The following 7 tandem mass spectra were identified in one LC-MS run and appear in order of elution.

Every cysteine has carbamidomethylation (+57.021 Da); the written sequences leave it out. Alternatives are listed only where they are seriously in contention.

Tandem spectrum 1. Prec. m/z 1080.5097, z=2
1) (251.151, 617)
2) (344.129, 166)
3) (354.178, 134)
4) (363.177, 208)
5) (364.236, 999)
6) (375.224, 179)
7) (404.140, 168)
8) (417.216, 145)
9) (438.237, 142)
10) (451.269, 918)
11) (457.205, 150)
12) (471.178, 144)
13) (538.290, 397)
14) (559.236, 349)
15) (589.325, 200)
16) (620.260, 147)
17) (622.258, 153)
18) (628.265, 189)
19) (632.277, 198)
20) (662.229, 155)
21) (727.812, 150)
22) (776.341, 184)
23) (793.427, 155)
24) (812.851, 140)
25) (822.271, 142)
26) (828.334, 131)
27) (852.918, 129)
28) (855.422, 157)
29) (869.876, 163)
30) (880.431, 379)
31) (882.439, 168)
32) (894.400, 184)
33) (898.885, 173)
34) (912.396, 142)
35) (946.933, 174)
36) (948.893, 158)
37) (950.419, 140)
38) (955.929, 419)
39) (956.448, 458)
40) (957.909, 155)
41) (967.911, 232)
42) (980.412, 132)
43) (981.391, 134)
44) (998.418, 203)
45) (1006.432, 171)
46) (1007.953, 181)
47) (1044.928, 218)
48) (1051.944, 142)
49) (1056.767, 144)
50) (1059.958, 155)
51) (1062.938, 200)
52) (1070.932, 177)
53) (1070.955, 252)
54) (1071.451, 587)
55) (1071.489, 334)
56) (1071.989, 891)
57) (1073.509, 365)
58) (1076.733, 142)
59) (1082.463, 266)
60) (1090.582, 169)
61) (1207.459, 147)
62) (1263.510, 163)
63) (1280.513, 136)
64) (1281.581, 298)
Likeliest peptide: LHISPSNMPNQNSSDYLDK (0.90)
Fragment assignments:
251.151: b2
364.236: b3
375.224: y3
404.140: int(NSSD)
451.269: b4
538.290: y4
628.265: int(PNQNSS)
632.277: y11-NH3^2
880.431: b8
898.885: y16^2
946.933: y17-NH3^2
1071.489: parent-H2O^2
1071.989: parent-NH3^2
1073.509: b10-H2O

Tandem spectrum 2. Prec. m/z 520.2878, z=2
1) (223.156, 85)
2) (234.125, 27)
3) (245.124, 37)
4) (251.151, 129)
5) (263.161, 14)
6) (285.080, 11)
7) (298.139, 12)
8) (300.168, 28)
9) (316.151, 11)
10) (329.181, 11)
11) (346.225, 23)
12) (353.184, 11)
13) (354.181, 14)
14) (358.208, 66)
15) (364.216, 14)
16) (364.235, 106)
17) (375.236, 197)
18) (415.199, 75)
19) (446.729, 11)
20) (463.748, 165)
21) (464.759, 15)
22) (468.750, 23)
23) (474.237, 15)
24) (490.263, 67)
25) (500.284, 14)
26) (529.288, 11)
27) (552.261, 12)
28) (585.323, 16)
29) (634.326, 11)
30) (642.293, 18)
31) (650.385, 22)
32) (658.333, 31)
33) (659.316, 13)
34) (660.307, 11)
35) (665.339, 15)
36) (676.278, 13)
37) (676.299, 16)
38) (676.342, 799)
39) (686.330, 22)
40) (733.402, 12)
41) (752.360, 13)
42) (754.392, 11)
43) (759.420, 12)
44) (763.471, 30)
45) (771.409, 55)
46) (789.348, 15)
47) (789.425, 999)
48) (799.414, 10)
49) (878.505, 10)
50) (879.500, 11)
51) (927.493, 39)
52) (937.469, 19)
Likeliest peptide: LHIWDLSR (0.99)
Fragment assignments:
223.156: a2
245.124: y2-NH3
251.151: b2
298.139: int(DLS-H2O)
316.151: int(DLS)
346.225: b3-H2O
358.208: y3-NH3
364.235: b3
375.236: y3
415.199: int(IWD)
463.748: y7^2
490.263: y4
552.261: int(HIWD)
658.333: y5-H2O
659.316: y5-NH3
665.339: b5
676.342: y5
771.409: y6-H2O
789.425: y6

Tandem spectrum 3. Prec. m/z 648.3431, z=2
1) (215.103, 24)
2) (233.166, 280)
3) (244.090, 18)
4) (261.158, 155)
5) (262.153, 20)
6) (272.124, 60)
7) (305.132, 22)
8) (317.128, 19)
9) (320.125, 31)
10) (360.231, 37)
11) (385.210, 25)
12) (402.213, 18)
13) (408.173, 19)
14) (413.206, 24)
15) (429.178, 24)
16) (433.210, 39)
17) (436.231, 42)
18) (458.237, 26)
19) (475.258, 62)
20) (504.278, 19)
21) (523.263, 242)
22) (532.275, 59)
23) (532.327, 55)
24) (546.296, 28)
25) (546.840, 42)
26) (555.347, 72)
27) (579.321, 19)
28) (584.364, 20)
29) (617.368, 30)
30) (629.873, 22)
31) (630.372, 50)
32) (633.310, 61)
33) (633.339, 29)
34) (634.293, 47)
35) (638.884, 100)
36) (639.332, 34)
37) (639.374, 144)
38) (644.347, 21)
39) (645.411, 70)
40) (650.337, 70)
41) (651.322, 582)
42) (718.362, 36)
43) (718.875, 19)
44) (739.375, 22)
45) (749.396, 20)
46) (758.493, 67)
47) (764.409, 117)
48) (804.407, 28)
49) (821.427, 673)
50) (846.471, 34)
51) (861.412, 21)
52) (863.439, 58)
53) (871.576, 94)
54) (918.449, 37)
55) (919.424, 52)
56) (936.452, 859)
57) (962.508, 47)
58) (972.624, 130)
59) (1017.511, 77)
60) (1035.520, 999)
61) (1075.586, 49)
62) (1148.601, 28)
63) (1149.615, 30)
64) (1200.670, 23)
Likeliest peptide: FIVDGIQSNFR (0.99)
Fragment assignments:
215.103: int(VD)
233.166: a2
261.158: b2
272.124: int(VDG)
360.231: b3
385.210: int(IVDG)
402.213: y7-H2O^2
436.231: y3
475.258: b4
504.278: a5
523.263: y4
532.275: b5
633.310: y5-H2O
634.293: y5-NH3
639.332: parent-H2O^2
651.322: y5
764.409: y6
804.407: y7-NH3
821.427: y7
918.449: y8-H2O
919.424: y8-NH3
936.452: y8
1017.511: y9-H2O
1035.520: y9
1148.601: y10

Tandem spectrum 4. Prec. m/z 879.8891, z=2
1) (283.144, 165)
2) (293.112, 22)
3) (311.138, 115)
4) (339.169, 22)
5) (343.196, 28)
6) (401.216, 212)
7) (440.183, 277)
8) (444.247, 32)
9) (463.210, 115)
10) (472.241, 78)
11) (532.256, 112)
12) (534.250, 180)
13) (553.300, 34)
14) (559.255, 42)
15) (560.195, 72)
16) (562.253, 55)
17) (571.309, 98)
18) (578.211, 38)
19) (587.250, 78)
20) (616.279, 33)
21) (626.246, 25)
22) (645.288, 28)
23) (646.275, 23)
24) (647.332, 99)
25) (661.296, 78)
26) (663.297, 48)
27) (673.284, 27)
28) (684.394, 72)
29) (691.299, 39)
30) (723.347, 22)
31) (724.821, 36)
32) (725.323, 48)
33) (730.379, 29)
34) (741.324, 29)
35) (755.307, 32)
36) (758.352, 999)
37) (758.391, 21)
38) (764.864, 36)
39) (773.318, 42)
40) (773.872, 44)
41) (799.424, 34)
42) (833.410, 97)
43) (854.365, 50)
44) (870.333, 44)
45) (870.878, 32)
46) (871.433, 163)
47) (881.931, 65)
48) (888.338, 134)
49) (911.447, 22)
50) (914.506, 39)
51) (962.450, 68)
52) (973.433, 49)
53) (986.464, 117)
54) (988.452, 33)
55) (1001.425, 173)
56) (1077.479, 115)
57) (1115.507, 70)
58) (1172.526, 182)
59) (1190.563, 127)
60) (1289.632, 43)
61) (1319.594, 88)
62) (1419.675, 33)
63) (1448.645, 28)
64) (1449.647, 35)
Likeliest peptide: FYEFGEDIPEMPER (0.99)
Fragment assignments:
283.144: a2
293.112: int(YE)
311.138: b2
401.216: y3
440.183: b3
532.256: y4
559.255: a4
587.250: b4
661.296: y5
724.821: y12^2
725.323: y12^2 iso1
741.324: y6-NH3
755.307: b6-H2O
758.352: y6
773.318: b6
870.333: b7-H2O
870.878: parent-H2O^2
871.433: y7
888.338: b7
973.433: a8
986.464: y8
1001.425: b8
1115.507: y9
1172.526: y10
1319.594: y11
1448.645: y12
1449.647: y12 iso1

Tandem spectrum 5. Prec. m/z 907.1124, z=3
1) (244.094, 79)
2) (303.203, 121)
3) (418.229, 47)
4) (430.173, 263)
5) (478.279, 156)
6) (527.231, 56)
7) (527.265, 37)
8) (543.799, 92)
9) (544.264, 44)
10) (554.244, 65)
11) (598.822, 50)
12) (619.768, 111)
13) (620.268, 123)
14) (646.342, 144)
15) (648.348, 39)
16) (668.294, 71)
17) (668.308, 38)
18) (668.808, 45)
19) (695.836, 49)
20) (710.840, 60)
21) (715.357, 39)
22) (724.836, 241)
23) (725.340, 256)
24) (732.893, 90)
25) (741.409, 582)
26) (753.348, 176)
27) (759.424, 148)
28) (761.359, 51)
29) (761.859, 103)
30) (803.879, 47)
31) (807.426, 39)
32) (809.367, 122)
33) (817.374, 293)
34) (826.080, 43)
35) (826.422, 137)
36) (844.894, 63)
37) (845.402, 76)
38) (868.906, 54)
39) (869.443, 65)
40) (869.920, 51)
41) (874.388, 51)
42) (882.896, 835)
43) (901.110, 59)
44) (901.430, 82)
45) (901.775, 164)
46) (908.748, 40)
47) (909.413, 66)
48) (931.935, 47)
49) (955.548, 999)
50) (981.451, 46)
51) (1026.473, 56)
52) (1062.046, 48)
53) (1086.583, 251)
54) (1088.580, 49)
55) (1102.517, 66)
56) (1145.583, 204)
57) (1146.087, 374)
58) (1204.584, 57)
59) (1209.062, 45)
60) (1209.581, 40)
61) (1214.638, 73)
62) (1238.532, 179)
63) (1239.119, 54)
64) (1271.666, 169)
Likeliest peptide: DQWPAHKDEMPLGQMPVLEVDGVK (0.99)
Fragment assignments:
244.094: b2
303.203: y3
418.229: y4
430.173: b3
478.279: y9^2
527.231: b4
527.265: int(PLGQM)
543.799: y10^2
554.244: b9^2
598.822: y11-H2O^2
619.768: b10^2
620.268: b10^2 iso1
646.342: y6
668.294: b11^2
724.836: b12^2
725.340: b12^2 iso1
732.893: y14-NH3^2
741.409: y14^2
753.348: b13^2
759.424: y7
817.374: b14^2
826.080: y22^3
845.402: b7-H2O
874.388: b15-NH3^2
882.896: b15^2
901.110: parent-H2O^3
901.430: parent-NH3^3
955.548: y9
1086.583: y10
1145.583: y21^2
1146.087: y21^2 iso1
1209.062: b21^2
1214.638: y11
1238.532: b10
1271.666: y12

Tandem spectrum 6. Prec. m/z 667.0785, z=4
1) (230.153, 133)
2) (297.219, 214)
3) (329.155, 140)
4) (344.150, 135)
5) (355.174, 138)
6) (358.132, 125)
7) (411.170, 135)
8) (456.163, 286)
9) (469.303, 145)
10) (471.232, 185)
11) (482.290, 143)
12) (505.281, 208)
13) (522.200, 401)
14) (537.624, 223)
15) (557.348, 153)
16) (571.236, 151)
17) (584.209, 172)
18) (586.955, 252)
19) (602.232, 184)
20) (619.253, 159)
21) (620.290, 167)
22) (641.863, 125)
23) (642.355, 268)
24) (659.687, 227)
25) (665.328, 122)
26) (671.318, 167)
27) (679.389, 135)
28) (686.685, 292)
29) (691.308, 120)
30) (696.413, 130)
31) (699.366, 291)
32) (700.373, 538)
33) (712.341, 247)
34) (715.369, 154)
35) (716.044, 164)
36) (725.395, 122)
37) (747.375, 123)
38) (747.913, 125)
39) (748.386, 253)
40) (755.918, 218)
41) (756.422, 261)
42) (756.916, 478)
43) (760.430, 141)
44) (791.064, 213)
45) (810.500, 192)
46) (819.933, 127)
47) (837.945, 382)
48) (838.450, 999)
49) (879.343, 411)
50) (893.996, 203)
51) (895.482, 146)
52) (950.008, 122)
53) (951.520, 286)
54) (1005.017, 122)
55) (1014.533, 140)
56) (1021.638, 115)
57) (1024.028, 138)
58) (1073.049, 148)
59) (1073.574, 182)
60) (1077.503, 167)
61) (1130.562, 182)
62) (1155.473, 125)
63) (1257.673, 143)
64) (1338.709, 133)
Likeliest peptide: FMQDPMEIYIDDETKLTLHGLR (0.90)
Fragment assignments:
469.303: y8^2
482.290: y4
522.200: b4
602.232: b5-NH3
619.253: b5
641.863: y11^2
679.389: y6-NH3
696.413: y6
699.366: y12^2
715.369: y18^3
747.375: int(PMEIYI)
755.918: y13^2
756.422: y13^2 iso1
879.343: b7
893.996: y15^2
950.008: y16-NH3^2
1024.028: y17^2
1155.473: b9

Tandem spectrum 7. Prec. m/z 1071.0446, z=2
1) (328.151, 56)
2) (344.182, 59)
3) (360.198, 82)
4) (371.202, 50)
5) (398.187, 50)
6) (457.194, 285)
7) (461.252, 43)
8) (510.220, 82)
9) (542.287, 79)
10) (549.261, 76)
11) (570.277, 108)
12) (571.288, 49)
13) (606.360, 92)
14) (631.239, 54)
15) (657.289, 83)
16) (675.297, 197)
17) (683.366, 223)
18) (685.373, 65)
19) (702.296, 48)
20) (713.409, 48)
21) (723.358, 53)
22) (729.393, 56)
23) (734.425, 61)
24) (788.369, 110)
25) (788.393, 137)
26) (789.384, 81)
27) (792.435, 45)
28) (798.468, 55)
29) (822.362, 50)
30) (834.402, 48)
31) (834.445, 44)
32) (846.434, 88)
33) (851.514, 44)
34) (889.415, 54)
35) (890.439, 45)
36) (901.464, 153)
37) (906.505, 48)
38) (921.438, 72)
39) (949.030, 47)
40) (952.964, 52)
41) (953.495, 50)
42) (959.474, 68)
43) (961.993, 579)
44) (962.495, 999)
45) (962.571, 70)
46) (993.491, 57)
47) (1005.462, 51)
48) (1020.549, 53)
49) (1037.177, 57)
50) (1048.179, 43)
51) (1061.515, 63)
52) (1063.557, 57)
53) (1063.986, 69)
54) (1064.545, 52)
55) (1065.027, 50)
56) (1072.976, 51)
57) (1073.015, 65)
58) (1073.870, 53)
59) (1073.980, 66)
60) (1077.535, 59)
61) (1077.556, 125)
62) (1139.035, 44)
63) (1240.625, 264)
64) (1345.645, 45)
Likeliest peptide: FAPETELIYDDIQQFAIK (0.90)
Fragment assignments:
328.151: int(PET)
344.182: int(TEL)
457.194: int(PETE)
570.277: int(PETEL)
606.360: y5
657.289: b6-H2O
675.297: b6
683.366: int(PETELI)
734.425: y6
788.393: b7
901.464: b8
953.495: y16-NH3^2
961.993: y16^2
962.495: y16^2 iso1
1064.545: b9
1077.556: y9
1240.625: y10

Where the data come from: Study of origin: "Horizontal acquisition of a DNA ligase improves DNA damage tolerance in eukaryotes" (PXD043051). Taxon: Adineta vaga. The peptides come from proteins digested with trypsin. These spectra were measured on timsTOF Pro.